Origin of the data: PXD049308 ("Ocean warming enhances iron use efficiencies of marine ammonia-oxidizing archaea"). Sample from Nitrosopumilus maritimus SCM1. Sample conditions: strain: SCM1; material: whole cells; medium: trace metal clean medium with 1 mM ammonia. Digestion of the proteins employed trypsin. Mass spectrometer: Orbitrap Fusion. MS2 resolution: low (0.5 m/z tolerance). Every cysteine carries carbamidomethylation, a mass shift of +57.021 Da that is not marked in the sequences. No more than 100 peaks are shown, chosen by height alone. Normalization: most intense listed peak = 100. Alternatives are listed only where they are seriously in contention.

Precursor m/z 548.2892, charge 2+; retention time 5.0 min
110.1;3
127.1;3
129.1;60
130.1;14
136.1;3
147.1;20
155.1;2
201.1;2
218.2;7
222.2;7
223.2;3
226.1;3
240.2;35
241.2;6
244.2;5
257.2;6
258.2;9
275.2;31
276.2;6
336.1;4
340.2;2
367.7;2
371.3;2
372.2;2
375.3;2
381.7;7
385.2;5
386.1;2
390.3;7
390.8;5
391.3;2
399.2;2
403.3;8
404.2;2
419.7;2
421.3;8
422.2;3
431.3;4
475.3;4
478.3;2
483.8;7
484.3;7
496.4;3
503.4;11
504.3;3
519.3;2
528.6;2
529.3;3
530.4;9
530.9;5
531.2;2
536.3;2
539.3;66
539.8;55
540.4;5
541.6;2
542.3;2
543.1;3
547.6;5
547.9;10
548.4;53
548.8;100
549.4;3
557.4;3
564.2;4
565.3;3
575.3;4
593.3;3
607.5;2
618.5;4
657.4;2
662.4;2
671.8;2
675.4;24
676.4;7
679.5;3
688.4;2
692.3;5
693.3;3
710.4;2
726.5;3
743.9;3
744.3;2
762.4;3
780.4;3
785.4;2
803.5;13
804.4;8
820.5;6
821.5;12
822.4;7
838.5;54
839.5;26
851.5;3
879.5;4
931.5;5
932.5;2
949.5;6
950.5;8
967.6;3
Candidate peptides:
1. EKYGDLDKK (prob. 0.99)
Chemical formula: C48H78N12O17
Matched intensity: 50%
Backbone bonds with an ion: 8 of 8
Taxon: Nitrosopumilus maritimus
Assignments: 129.1 = y1-H2O; 136.1 = imm(Y); 147.1 = y1; 240.2 = b2-H2O; 257.2 = y2-H2O; 258.2 = b2; 275.2 = y2; 390.3 = y3; 403.3 = b3-H2O; 421.3 = b3; 422.2 = b3 iso1; 478.3 = b4; 483.8 = y8++; 503.4 = y4; 504.3 = y4 iso1; 539.3 = p-H2O++; 575.3 = b5-H2O; 593.3 = b5; 657.4 = y6-H2O; 675.4 = y6; 676.4 = y6 iso1; 688.4 = b6-H2O; 803.5 = b7-H2O; 820.5 = y7-H2O; 821.5 = b7; 822.4 = b7 iso1; 838.5 = y7; 839.5 = y7 iso1; 931.5 = b8-H2O; 949.5 = b8